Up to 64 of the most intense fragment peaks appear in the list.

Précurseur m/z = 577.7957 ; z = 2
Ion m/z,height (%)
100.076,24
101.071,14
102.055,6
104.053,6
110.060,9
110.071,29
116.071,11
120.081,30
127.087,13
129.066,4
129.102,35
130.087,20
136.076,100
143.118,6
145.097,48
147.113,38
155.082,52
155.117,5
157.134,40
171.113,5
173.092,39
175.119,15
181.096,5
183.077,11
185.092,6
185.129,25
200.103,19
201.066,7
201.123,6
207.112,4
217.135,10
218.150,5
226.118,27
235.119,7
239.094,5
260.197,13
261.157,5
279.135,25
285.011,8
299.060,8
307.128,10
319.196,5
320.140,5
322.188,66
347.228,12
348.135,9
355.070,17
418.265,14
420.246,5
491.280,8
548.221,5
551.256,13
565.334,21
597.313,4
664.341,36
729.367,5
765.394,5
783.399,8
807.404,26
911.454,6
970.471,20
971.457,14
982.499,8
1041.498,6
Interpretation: ATAQW[Dioxidation]FASIK [0.90]
Mods: dioxidation on W5 | Elemental formula: C53H79N13O16 | Calculated mass: 1153.5768 Da | Precursor mass error: +0.1 ppm | Intensity explained: 36% | Bond coverage: 8 of 9 | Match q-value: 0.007 | Protein match: Isoleucine--tRNA ligase (ileS, Q45477) | Location: 407-416 | Observed mass: 1153.577 Da | Order not fixed by the main ion series: A1-T2
Annotated peaks:
| m/z | ion |
|---|---|
| 101.071 | Imm-Q |
| 120.081 | Imm-F |
| 129.102 | y1-H2O |
| 130.087 | y1-NH3 |
| 145.097 | a2 |
| 147.113 | y1 |
| 155.082 | b2-H2O |
| 173.092 | b2 |
| 226.118 | b3-H2O |
| 260.197 | y2 |
| 347.228 | y3 |
| 418.265 | y4 |
| 565.334 | y5 |
| 765.394 | y6-H2O |
| 783.399 | y6 |
| 911.454 | y7 |
| 982.499 | y8 |

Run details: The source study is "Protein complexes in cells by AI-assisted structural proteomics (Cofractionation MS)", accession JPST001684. Sample organism: Bacillus subtilis subsp. subtilis str. 168. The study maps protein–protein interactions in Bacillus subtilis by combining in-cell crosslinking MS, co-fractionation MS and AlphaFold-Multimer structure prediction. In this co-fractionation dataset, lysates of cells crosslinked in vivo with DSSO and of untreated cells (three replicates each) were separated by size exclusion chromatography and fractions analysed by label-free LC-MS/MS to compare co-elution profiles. The sample: strain: 168. The sample was digested using trypsin. These spectra were measured on Q Exactive.